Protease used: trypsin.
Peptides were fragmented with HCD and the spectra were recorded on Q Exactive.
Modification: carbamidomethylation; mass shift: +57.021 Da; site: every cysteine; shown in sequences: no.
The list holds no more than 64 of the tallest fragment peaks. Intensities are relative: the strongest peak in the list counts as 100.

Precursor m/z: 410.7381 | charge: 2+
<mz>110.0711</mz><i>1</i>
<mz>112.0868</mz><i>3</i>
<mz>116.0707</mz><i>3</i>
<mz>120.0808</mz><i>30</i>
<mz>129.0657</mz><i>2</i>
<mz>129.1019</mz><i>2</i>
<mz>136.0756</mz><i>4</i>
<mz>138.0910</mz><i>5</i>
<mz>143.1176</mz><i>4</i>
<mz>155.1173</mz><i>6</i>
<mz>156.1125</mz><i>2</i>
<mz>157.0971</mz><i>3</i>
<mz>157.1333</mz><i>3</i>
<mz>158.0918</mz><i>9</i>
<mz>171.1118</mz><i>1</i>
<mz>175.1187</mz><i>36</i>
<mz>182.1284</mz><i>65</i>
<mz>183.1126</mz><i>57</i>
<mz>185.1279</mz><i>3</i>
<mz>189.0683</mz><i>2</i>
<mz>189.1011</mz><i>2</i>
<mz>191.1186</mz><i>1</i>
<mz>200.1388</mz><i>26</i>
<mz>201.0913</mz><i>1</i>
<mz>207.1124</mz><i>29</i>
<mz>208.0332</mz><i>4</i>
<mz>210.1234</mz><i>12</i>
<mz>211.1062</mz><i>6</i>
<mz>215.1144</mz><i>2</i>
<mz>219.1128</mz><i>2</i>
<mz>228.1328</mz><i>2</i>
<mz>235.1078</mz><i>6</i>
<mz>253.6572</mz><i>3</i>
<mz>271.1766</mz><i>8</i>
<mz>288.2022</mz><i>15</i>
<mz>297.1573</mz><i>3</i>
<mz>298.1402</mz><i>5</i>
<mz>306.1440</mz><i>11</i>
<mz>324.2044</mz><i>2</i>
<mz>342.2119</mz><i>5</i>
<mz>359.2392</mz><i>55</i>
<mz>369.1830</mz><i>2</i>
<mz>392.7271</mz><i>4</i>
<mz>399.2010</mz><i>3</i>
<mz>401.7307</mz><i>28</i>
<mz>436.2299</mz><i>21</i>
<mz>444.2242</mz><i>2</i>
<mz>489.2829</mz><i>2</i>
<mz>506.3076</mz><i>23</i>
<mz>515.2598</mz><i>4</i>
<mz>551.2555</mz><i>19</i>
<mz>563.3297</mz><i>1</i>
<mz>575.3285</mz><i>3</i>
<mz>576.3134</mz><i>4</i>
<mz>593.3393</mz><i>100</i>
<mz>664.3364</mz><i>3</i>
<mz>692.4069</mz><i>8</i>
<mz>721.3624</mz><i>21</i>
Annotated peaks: y(1)+ at 175.1187, y(2)+ at 288.2022, y(3)+ at 359.2392, y(4)+ at 506.3076, y(4)++ at 253.6572, y(5)+ at 593.3393, y(6)+ at 692.4069, b(2)+ at 228.1328, y(1)-NH3+ at 158.0918, y(2)-NH3+ at 271.1766, y(3)-NH3+ at 342.2119, y(4)-NH3+ at 489.2829, y(5)-H2O+ at 575.3285, y(5)-NH3+ at 576.3134, b(2)-H2O+ at 210.1234, b(2)-NH3+ at 211.1062, b(3)-H2O+ at 297.1573, b(3)-NH3+ at 298.1402, b(4)-H2O+ at 444.2242, b(5)-H2O+ at 515.2598, a(2)+ at 200.1388, parent-H2O++ at 401.7307, int AL-CO at 157.1333, int AL at 185.1279, int FA-CO at 191.1186, int SF-CO at 207.1124, int FA at 219.1128, int SF at 235.1078, int SFA at 306.1440, imm. R-NH3 at 112.0868, imm. F at 120.0808
First choice: QVSFALR
Est. probability: 99%
Also possible: none close
Precursor error: +1.7 ppm
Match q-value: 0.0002
Precursor neutral mass: 819.462 Da
Residues the ladder does not order: none